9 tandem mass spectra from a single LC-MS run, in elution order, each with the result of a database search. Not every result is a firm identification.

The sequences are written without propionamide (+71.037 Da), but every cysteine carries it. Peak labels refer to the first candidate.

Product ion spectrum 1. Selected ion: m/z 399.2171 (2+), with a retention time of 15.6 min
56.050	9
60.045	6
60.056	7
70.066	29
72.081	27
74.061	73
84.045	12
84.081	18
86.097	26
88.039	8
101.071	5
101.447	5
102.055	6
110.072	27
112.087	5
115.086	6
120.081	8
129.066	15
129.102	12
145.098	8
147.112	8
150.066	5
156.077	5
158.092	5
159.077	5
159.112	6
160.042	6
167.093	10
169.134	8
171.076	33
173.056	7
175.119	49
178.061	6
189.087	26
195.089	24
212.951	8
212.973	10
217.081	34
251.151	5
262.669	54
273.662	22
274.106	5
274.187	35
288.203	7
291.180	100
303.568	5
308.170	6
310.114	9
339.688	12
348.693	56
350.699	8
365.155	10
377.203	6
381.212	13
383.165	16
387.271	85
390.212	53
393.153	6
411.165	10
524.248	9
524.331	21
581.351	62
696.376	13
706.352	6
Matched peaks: {"291.180": "y5^2", "387.271": "y3", "74.061": "a1", "581.351": "y5", "348.693": "y6^2", "262.669": "y4^2", "390.212": "parent-18^2", "175.119": "y1", "274.187": "y2", "217.081": "b2", "72.081": "immonium V", "110.072": "immonium H", "189.087": "a2", "86.097": "immonium L/I", "195.089": "internal-GH", "524.331": "y4", "383.165": "a4", "696.376": "y6", "339.688": "y6-18^2", "411.165": "b4", "167.093": "internal-GH-28", "524.248": "b5", "310.114": "internal-DGH", "88.039": "immonium D", "173.056": "internal-DG", "308.170": "internal-GHL", "393.153": "b4-18", "251.151": "internal-HL", "112.087": "immonium R-17", "158.092": "y1-17", "274.106": "b3"}
Proposed peptides:
* TDGHLVR 0.99
Precursor error: +0.6 ppm | Matched intensity: 73%

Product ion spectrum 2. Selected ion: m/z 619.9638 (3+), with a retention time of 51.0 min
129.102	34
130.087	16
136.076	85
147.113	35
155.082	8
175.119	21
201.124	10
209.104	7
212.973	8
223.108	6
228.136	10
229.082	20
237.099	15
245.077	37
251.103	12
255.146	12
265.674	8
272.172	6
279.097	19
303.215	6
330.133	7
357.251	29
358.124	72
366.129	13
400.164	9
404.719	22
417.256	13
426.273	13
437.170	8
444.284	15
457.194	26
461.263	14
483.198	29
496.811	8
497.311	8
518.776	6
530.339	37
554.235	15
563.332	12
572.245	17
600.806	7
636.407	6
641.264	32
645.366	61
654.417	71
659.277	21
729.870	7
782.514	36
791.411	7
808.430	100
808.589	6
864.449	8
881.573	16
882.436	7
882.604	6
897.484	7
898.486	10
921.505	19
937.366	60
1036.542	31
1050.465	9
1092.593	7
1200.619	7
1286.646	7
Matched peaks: no ion series assigned
Proposed peptides: unknown

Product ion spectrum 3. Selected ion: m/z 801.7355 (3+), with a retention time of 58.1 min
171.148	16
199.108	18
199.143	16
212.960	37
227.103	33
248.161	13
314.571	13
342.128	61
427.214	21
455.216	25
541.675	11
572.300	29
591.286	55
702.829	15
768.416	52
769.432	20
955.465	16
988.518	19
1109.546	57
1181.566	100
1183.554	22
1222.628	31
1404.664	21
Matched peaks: {"1181.566": "y10", "342.128": "internal-PED", "1109.546": "b10", "591.286": "y10^2", "768.416": "b7", "227.103": "internal-PE", "1222.628": "b11", "572.300": "b5", "455.216": "internal-PEDI", "199.108": "b2-17", "955.465": "y8", "248.161": "y2"}
Proposed peptides:
* SKN[Deamidated]QLPVPEDIPENTETVYTK 0.60
* SKNQ[Deamidated]LPVPEDIPENTETVYTK 0.25
The site of the modification is ambiguous.

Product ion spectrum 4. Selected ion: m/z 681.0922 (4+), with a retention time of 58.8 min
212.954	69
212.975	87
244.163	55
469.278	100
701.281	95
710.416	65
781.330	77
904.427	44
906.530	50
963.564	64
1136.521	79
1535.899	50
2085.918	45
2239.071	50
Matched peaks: {"469.278": "y4", "701.281": "b6", "710.416": "y6", "963.564": "y9", "244.163": "y2", "906.530": "y8"}
Proposed peptides:
* AREDNDLDSQVSQEGLGPVLQPQPK isolated at M+1 0.90
Matched intensity: 46%

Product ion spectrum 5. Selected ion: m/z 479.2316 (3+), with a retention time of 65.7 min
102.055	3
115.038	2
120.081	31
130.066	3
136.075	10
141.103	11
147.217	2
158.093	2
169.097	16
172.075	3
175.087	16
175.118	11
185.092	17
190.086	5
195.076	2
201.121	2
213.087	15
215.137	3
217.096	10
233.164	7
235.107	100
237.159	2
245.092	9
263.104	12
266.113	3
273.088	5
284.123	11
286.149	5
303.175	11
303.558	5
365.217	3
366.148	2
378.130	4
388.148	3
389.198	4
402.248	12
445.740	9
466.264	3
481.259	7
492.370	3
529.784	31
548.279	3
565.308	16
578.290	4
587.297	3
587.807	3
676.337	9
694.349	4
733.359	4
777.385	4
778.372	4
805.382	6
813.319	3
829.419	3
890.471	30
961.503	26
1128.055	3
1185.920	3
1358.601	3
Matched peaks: {"235.107": "a2", "120.081": "immonium F", "529.784": "y9^2", "890.471": "y7", "961.503": "y8", "185.092": "internal-DP-28", "169.097": "internal-PA", "565.308": "y4", "213.087": "internal-DP", "402.248": "y3", "263.104": "b2", "303.175": "y2", "284.123": "internal-DPA", "175.118": "y1", "141.103": "internal-PA-28", "136.075": "immonium Y", "676.337": "y5-18", "445.740": "y7^2", "245.092": "b2-18", "481.259": "y8^2", "286.149": "y2-17", "378.130": "b3", "694.349": "y5", "578.290": "y10-18^2", "777.385": "y6", "389.198": "y6^2", "102.055": "immonium E", "548.279": "y4-17", "365.217": "internal-PALT[Dehydrated]", "587.297": "y10^2", "158.093": "y1-17"}
Proposed peptides:
* DFDPALT[Dehydrated]EYVQR 0.85
Precursor error: -3.5 ppm | Matched intensity: 79%

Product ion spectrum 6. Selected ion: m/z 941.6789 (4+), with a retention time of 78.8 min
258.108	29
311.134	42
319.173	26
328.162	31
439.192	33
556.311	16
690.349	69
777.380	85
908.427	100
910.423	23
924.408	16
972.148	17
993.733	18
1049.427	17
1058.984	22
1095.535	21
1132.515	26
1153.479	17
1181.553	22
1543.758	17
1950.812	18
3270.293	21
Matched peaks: {"908.427": "y9", "777.380": "y8", "690.349": "y7", "311.134": "b3-18", "439.192": "b4-18", "328.162": "internal-QAQ", "258.108": "b2", "319.173": "y3", "1181.553": "y12"}
Proposed peptides:
* EQAQPVSLDDEAPHGPESDLFSETSSVMSGSNLSGR isolated at M+3 0.60

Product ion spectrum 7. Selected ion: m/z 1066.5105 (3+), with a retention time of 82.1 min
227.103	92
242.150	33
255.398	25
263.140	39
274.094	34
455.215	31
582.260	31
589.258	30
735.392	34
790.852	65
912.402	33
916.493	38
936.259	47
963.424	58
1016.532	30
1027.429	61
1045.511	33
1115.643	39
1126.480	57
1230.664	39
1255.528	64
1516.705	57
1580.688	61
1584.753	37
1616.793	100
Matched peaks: {"1616.793": "b14", "227.103": "internal-EP", "790.852": "y14^2", "1255.528": "y11", "1027.429": "y9", "1580.688": "y14", "963.424": "y9-64", "1516.705": "b27-18^2", "1126.480": "y10", "1115.643": "b10", "1230.664": "b11", "735.392": "b6", "912.402": "y8", "242.150": "b2", "455.215": "internal-EPEV"}
Proposed peptides:
* IQLWGHPIAVDWAEPEVEVDEDTM[Oxidation]SSVK isolated at M+1 0.90
Matched intensity: 71%

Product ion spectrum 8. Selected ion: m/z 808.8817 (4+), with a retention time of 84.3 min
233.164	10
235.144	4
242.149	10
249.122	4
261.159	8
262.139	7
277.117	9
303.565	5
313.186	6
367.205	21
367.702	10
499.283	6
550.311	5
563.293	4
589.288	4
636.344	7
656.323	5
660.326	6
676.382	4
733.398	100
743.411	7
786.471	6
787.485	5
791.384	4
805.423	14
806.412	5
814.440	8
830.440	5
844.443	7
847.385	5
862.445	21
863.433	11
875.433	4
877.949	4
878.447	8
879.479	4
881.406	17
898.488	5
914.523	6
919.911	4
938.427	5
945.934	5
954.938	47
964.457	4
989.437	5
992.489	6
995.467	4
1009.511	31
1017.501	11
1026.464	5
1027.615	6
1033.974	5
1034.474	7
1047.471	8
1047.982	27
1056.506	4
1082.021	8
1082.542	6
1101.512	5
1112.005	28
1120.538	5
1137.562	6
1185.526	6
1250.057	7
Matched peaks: {"733.398": "y6", "954.938": "b17^2", "1009.511": "y8", "1112.005": "b19^2", "1047.982": "b18^2", "367.205": "y6^2", "862.445": "y7", "881.406": "b16^2", "805.423": "b8", "233.164": "internal-LF-28", "277.117": "internal-FE", "261.159": "internal-LF", "636.344": "y5", "844.443": "y7-18", "1250.057": "b21^2", "992.489": "y8-17", "1137.562": "y9", "1185.526": "b20^2", "945.934": "b17-18^2", "1120.538": "y9-17", "249.122": "internal-FE-28", "563.293": "b6", "676.382": "b7"}
Proposed peptides:
* APSGIHLEPEEESRNDFWQFEPSNLFR isolated at M+1 0.90
Matched intensity: 62%

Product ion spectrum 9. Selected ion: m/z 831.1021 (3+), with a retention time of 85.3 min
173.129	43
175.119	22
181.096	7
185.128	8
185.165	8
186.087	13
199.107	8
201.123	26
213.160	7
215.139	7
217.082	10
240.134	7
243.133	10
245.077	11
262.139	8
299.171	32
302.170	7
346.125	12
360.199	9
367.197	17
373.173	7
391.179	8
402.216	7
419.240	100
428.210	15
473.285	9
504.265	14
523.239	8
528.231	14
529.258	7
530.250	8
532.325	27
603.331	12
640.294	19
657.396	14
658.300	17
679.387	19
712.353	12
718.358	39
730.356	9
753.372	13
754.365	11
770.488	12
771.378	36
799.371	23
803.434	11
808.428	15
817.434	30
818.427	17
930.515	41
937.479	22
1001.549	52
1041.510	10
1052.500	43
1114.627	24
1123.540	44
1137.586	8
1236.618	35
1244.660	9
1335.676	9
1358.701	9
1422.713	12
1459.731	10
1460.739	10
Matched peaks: {"419.240": "y3", "1123.540": "y9", "1052.500": "y8", "173.129": "internal-TV-28", "771.378": "b7", "1236.618": "y10", "299.171": "b3", "532.325": "y4", "201.123": "internal-TV", "175.119": "y1", "937.479": "y7", "679.387": "y5", "640.294": "b6-18", "658.300": "b6", "808.428": "y6", "428.210": "b4", "753.372": "b7-18", "186.087": "b2", "1422.713": "y12", "754.365": "b7-17", "245.077": "internal-DE", "217.082": "internal-DE-28", "243.133": "internal-LE", "1335.676": "y11", "199.107": "internal-PT", "185.128": "internal-AL", "185.165": "internal-VL-28", "1137.586": "b11-18", "402.216": "y3-17", "181.096": "internal-PT-18", "215.139": "internal-LE-28", "529.258": "b5", "213.160": "internal-VL"}
Proposed peptides:
* NALETEIPTVSVLADEEFLPFR isolated at M+1 0.99
Matched intensity: 59%

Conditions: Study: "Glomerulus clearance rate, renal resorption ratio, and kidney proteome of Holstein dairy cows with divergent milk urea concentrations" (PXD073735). Organism of origin: Bos taurus. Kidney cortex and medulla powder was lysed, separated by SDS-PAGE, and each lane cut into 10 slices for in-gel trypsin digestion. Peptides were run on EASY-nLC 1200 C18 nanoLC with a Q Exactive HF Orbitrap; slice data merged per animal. Conditions of this sample: strain: German Holstein; material: kidney cortex and medulla; medium: total mixed ration, 15% crude protein. Enzymatic digestion was performed using trypsin. Tandem mass spectra were obtained on Q Exactive HF.